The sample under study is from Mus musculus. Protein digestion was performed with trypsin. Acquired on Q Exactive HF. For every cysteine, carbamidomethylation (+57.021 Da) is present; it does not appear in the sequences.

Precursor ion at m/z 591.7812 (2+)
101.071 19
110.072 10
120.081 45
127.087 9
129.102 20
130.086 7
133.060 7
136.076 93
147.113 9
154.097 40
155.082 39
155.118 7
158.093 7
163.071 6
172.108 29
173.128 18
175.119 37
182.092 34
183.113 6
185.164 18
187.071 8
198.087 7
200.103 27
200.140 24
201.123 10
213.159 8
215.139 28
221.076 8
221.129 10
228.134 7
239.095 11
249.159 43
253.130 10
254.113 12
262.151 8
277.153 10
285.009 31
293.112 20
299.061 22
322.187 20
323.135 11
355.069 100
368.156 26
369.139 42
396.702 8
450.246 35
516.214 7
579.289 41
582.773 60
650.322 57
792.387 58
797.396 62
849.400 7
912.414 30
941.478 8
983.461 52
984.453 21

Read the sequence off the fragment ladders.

The uncharged mass of the precursor at m/z 591.7812 (2+) is 1181.548 Da.

y series, read from the C-terminus, beginning at water plus a proton (19.018):
y1 175.119: +156.101 = R
y2 322.187: +147.068 = F
y3 450.246: +128.059 = Q
y4 579.289: +129.043 = E
y5 650.322: +71.033 = A
y6 797.396: +147.074 = F
y7 912.414: +115.018 = D
y8 983.461: +71.047 = A
What remains between the final y ion and the whole peptide (MH+)? 199.09 = a gap, perhaps A + Q

Together the steps give [199.09]ADFAEQFR, with each open stretch written as its mass.

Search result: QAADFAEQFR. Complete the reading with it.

The gap of 199.09 is QA, calculated 199.096.
Its calculated mass is 1181.547 Da, and the precursor gives 1181.548.

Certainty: 0.99
Peaks accounted for: 175.12: y1, 322.19: y2, 450.25: y3, 579.29: y4, 650.32: y5, 797.40: y6, 912.41: y7, 983.46: y8, 200.10: b2, 158.09: y1-NH3, 182.09: b2-H2O, 253.13: b3-H2O, 254.11: b3-NH3, 368.16: b4-H2O, 369.14: b4-NH3, 516.21: b5-NH3, 101.07: a1, 172.11: a2, 582.77: p-H2O(2+), 187.07: internal AD, 120.08: Imm-F